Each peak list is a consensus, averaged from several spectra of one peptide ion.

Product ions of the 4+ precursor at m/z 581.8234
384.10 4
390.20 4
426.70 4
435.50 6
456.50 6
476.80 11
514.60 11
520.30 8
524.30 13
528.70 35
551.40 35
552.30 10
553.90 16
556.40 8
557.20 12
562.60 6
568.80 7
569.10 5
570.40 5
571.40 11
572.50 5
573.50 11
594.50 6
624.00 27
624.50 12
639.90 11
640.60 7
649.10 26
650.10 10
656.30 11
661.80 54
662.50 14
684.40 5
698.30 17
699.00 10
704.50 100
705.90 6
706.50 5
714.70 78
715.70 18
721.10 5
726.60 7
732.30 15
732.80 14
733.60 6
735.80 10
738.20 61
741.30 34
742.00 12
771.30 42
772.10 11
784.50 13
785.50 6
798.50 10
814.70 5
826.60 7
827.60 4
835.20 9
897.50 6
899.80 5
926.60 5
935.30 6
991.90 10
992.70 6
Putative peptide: LTKLAEQLMEKIKNLC(cam)YTK
ID confidence: secure, 99%
Other possibilities: nothing close
PTMs: carbamidomethylation on C16; Chemical formula: C103H178N26O30S2; Bonds covered: 11 of 18; Source protein: Apovitellenin-1 (P02659); Taxon: Gallus gallus
Peak annotations:
b(4)	456.50
y(11)³⁺	476.80
y(12)³⁺ or b(9)²⁺	514.60
y(13)³⁺	557.20
y(4)	571.40
y(4)+i	572.50
y(15)³⁺	624.00
y(10)²⁺	649.10
b(6)	656.30
y(16)³⁺	661.80
y(5)	684.40
y(17)³⁺	704.50
y(11)²⁺	714.70
y(18)³⁺	738.20
y(12)²⁺	771.30
b(7)	784.50
b(7)+i	785.50
y(6)	798.50
y(13)²⁺	835.20
b(8)	897.50
y(16)²⁺	991.90

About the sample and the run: This sample is of Gallus gallus origin. The fragmentation method was CID. Fragment masses are of low resolution, good to about 0.5 m/z.